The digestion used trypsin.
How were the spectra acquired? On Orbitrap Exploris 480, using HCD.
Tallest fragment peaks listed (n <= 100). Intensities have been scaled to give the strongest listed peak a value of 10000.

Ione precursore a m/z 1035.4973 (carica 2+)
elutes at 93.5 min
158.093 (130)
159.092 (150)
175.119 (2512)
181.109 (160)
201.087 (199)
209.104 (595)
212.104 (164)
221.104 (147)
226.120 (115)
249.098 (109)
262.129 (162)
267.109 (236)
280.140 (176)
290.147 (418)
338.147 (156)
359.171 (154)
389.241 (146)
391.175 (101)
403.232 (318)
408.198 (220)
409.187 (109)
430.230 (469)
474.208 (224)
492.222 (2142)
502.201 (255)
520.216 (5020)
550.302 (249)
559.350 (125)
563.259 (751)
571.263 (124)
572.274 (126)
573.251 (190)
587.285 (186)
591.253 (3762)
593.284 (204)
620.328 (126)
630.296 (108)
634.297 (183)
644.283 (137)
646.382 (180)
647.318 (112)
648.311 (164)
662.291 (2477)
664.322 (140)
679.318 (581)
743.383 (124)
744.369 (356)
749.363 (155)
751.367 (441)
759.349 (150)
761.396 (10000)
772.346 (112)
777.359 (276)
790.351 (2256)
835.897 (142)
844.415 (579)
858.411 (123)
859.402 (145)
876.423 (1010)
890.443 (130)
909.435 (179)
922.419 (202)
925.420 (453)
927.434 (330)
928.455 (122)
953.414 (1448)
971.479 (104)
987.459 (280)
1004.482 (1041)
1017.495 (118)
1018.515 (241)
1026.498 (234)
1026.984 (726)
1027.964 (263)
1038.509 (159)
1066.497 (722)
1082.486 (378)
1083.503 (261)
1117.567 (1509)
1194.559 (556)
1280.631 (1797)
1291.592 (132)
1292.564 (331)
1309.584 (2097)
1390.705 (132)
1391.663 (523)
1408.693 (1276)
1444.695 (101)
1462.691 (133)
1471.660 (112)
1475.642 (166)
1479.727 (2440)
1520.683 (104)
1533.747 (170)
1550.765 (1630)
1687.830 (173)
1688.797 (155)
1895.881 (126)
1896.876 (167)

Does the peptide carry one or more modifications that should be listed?
Yes, the peptide has cyclisation to pyroglutamate on the N-terminus.

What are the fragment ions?
175.119	y1
290.147	y2
403.232	y3
550.302	y4
761.396	y6
876.423	y7
1004.482	y8
1117.567	y9
1280.631	y10
1408.693	y11
1479.727	y12
1550.765	y13
1687.830	y14
844.415	y14 2+
520.216	b5
591.253	b6
662.291	b7
790.351	b8
953.414	b9
1066.497	b10
1194.559	b11
1309.584	b12
1520.683	b14
158.093	y1-NH3
647.318	y5-NH3
743.383	y6-H2O
744.369	y6-NH3
858.411	y7-H2O
859.402	y7-NH3
987.459	y8-NH3
1391.663	y11-NH3
1462.691	y12-NH3
1533.747	y13-NH3
835.897	y14-NH3 2+
502.201	b5-H2O
644.283	b7-H2O
772.346	b8-H2O
1292.564	b12-NH3
226.120	a3
492.222	a5
563.259	a6
634.297	a7
925.420	a9
1038.509	a10
1026.984	precursor-NH3 2+
181.109	HA-CO internal
201.087	AE internal
209.104	HA internal
212.104	PN internal
249.098	EH-H2O internal
267.109	EH internal
280.140	HAA internal
338.147	AEH internal
359.171	PNF internal
408.198	HAAQ internal
409.187	AAEH internal
587.285	PNFLD internal

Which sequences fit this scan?
[-17.0265]-QAAEHAAQYLQDPNFLDR - 90%

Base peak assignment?
The peak at m/z 761.396 is y6: the last 6 residues (PNFLDR), charge 1+.

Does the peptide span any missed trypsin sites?
None.